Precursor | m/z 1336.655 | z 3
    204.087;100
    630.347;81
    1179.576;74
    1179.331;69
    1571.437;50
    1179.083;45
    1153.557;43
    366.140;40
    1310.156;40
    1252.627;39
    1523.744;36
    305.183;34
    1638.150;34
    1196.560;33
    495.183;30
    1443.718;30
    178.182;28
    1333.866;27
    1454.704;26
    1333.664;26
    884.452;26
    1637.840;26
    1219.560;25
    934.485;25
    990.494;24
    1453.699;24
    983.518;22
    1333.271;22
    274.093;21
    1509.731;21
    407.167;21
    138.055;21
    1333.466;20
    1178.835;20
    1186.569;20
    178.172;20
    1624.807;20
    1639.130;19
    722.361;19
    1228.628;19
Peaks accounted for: 305.183 = y3, 630.347 = y6, 990.494 = y9, 1153.557 = y10, 1186.569 = b22++, 1196.560 = b10, 1252.627 = y11, 1453.699 = b13, 1454.704 = b13 13C, 1509.731 = b28++, 1523.744 = y14
Top hit: HEWITTEEGIGTVGISNFAQ(deam)EALGDVVYC(cam)SLPEVGTK
Match probability: 0.35
Alternatives: HEWITTEEGIGTVGISN(deam)FAQEALGDVVYC(cam)SLPEVGTK (0.30); HEWITTEEGIGTVGISNFAQEALGDVVYC(cam)SLPEVGTK via the M+1 peak (0.15)

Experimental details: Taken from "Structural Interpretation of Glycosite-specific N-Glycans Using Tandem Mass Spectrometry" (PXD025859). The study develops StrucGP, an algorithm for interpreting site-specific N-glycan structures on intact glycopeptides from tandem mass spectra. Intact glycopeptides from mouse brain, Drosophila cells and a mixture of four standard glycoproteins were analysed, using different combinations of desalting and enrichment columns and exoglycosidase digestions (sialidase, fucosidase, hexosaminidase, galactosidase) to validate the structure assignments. Sample details: organism: Mus musculus; material: brain; treatment: untreated; extract: MAX glycopeptide enrichment. The digesting enzyme was trypsin. Recorded with HCD fragmentation (instrument: Orbitrap Fusion Lumos).